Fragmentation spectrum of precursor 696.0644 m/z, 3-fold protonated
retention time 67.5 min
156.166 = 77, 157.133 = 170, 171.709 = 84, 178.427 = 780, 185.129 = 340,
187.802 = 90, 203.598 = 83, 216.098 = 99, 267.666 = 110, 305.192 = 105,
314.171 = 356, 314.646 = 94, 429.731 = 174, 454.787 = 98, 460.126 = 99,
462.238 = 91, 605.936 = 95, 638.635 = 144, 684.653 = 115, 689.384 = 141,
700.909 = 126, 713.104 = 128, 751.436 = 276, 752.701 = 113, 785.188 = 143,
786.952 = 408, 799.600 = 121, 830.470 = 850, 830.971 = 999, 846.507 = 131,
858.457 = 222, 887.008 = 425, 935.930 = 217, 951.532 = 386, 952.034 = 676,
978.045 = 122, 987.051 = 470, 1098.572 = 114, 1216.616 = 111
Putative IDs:
1. IAELSATAQEIIKSQAIATK (confidence 90%)
PTMs: none; Elemental formula: C91H160N24O31; Theoretical neutral mass: 2085.1681 Da; Precursor error: +1.5 ppm; Share of listed intensity explained: 62%; Backbone bonds with an ion: 8 of 19
Marked peaks: a2 at 157.133, b2 at 185.129, internal-SQ at 216.098, b3 at 314.171, y13^2 at 700.909, y14^2 at 751.436, y15^2 at 786.952, y16^2 at 830.470, y16^2+i at 830.971, y8 at 846.507, y17^2 at 887.008, y18^2 at 951.532, y18^2+i at 952.034, y19-H2O^2 at 978.045, y19^2 at 987.051

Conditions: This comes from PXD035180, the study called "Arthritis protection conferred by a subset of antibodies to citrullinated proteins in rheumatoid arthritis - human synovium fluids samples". Sample source (organism): Homo sapiens. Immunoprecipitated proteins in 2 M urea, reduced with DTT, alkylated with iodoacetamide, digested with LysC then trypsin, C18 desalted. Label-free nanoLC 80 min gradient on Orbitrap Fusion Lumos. Conditions of this sample: material: synovial fluid, immunoprecipitated; clinical group: rheumatoid arthritis. The protein sample was treated with trypsin for digestion. The fragmentation method was HCD, and the measurements were made on Orbitrap Fusion Lumos.